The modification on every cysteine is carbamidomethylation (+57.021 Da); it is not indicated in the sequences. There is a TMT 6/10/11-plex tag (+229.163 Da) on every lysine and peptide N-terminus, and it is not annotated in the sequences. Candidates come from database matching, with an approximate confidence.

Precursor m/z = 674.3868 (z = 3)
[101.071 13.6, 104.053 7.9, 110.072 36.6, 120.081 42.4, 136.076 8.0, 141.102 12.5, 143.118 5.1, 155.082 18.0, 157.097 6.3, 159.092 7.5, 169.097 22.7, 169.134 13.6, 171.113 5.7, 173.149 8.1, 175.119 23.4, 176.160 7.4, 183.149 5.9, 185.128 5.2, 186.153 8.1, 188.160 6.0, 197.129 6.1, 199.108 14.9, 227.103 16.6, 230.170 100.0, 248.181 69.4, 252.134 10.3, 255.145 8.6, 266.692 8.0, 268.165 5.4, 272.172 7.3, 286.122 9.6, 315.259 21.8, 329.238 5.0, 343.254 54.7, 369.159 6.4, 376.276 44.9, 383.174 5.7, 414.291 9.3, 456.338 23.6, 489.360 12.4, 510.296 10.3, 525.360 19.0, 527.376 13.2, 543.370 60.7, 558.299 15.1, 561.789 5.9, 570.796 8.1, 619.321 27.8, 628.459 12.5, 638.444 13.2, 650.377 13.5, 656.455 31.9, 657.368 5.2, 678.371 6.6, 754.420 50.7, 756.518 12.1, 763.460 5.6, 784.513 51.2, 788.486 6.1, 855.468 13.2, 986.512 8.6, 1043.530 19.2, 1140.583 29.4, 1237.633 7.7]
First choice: LLSLQPPGMTPVSQAPR [secure]
Formula: C87[13C]4H154N23[15N]O25S
Matched intensity: 67%
Bonds covered: 14 of 16
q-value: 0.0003
Protein: Coronin-7 (Coro7, Q9D2V7)
Stretches of unproven order: S13-A15
Identified fragments:
| m/z | ion |
|---|---|
| 101.071 | imm(Q) |
| 104.053 | imm(M) |
| 141.102 | internal AP-CO |
| 155.082 | internal PG |
| 169.097 | internal AP |
| 169.134 | internal PV-CO |
| 171.113 | internal TP-CO |
| 175.119 | y1 |
| 197.129 | internal PV |
| 199.108 | internal TP |
| 230.170 | cleaved tag |
| 252.134 | internal PPG |
| 255.145 | y2-NH3 |
| 272.172 | y2 |
| 286.122 | internal PGM |
| 315.259 | a1 |
| 343.254 | b1 |
| 383.174 | internal PPGM |
| 456.338 | b2 |
| 525.360 | b3-H2O |
| 543.370 | b3 |
| 558.299 | y5 |
| 561.789 | y11-H2O 2+ |
| 570.796 | y11 2+ |
| 619.321 | y12 2+ |
| 628.459 | a4 |
| 638.444 | b4-H2O |
| 656.455 | b4 |
| 657.368 | y6 |
| 754.420 | y7 |
| 756.518 | a5 |
| 784.513 | b5 |
| 855.468 | y8 |
| 986.512 | y9 |
| 1043.530 | y10 |
| 1140.583 | y11 |
| 1237.633 | y12 |

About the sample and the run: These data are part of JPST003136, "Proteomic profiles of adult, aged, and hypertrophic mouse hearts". The sample was obtained from Mus musculus. Experimental condition: strain: C57BL/6J; material: heart left ventricle. Enzyme: trypsin. Mass spectrometer: Q Exactive. Fragmentation method: HCD.